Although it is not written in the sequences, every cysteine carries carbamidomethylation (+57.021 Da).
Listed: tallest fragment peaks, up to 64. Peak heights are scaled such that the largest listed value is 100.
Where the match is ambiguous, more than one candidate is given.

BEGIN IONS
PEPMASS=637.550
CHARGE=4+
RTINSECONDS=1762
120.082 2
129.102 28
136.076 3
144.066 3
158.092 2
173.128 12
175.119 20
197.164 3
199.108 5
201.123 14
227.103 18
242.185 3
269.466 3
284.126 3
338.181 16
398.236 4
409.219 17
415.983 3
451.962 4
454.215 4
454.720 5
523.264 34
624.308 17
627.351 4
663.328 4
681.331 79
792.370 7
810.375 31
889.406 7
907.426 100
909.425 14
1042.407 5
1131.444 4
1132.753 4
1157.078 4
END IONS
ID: QESQTELPNPRISCPEGTNAYR
Certainty: 90%
Calculated monoisotopic mass: 2546.1820 Da
Cleavages seen: 8 of 21
Species: Homo sapiens
Observed mass: 2546.171 Da
Order taken from the database: Q1-C14
Ions assigned: {"136.076": "immonium Y", "158.092": "y1-NH3", "173.128": "internal IS-CO", "175.119": "y1", "199.108": "internal PE-CO", "201.123": "internal IS", "227.103": "internal PE", "284.126": "internal PEG", "338.181": "y2", "409.219": "y3", "454.215": "y8++", "523.264": "y4", "624.308": "y5", "663.328": "y6-H2O", "681.331": "y6", "792.370": "y7-H2O", "810.375": "y7", "889.406": "y8-H2O", "907.426": "y8"}

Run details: Sample origin: Homo sapiens. Fragmentation mode: HCD.